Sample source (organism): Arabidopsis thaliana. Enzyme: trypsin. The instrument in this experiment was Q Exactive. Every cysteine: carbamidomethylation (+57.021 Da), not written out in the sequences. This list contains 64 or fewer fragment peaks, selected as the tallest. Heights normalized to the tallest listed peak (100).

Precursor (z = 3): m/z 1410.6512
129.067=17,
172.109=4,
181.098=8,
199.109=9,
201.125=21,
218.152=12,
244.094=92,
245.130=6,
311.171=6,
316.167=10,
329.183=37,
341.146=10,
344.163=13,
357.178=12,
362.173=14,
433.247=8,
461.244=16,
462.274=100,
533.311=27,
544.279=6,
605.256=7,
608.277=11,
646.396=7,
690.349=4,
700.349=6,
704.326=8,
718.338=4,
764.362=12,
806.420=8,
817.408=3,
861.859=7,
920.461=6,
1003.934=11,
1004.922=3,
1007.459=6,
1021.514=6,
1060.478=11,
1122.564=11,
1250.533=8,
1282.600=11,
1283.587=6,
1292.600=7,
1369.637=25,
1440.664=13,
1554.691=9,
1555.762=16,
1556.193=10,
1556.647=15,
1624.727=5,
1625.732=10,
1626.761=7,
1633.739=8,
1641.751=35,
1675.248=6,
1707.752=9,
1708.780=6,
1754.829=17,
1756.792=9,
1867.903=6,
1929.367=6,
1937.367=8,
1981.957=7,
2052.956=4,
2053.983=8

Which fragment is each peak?
y2 +AK = 218.152 | y4 +PF = 462.274 | y5 +A = 533.311 | y6 +L = 646.396 | y7 +C = 806.420 | y8 +N = 920.461 | y9 +T = 1021.514 | y10 +T = 1122.564 | y11 +C = 1282.600 | y12 +S = 1369.637 | y13 +A = 1440.664 | y14 +N = 1554.691 | y15 +S = 1641.751 | y16 +I = 1754.829 | y17 +I = 1867.903 | y18 +N = 1981.957 | y19 +A = 2052.956 | y30²⁺ = 1633.739 | y32²⁺ +VM(ox) = 1756.792 | y35²⁺ +PTY = 1937.367 | b2 +GA = 129.067 | b3 +D = 244.094 | b4 +I = 357.178 | b7 +PTY = 718.338 | b8 +V = 817.408 | y2-NH3 = 201.125 | y15-NH3 = 1624.727 | a4 = 329.183 | a7 = 690.349 | int. PT-H2O = 181.098 | int. PT = 199.109 | int. PF = 245.130 | int. APF = 316.167 | int. PTY-H2O = 344.163 | int. PTY = 362.173 | int. PTYV = 461.244 | int. PTYVM(ox) = 608.277

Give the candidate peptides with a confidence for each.
1. GADIPTYVM(ox)GVNEQDYGHDVANIISNASCTTNCLAPFAK [secure, 99%]

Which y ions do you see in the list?
y2, y4, y5, y6, y7, y8, y9, y10, y11, y12, y13, y14, y15, y16, y17, y18, y19, y30, y32 and y35.

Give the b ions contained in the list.
b2, b3, b4, b7 and b8.

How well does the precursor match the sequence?
theoretical_mz=1410.6453; error=+4.2 ppm.